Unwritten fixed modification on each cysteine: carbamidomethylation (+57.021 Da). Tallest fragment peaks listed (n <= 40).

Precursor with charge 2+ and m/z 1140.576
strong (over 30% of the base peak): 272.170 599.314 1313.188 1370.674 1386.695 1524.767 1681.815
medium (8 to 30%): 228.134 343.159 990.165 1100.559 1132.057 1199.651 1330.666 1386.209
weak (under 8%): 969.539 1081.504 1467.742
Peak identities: 228.13: int. GVA, 272.17: y2, 599.31: y5, 969.54: y9, 1081.50: b11, 1100.56: y10, 1132.06: p-NH3^2+, 1199.65: y11, 1330.67: y12, 1467.74: y13, 1524.77: y14, 1681.82: b17
Best candidate: SGVAAEQIGHMVMGTVIPTEPR
Certainty: 85%
Other possibilities: SGLAAEQVGHMVMGTVIPTEPR 5%
PTMs: none; Calculated monoisotopic mass: 2279.1402 Da; Explained intensity: 67%; Bonds covered: 8 of 21; Precursor neutral mass: 2279.137 Da; Order not fixed by the main ion series: S1-I8, G14-I17, P18-E20, P21-R22

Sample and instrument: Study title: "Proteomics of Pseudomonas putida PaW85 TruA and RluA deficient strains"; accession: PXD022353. The sample was taken from Pseudomonas putida KT2440. Sample details: strain: PaW85 (KT2440 isogenic); material: whole cells; genotype: wild type; medium: M9 glucose + casamino acids; time: mid-log phase. The peptides result from digestion with trypsin. Instrument: LTQ Orbitrap XL.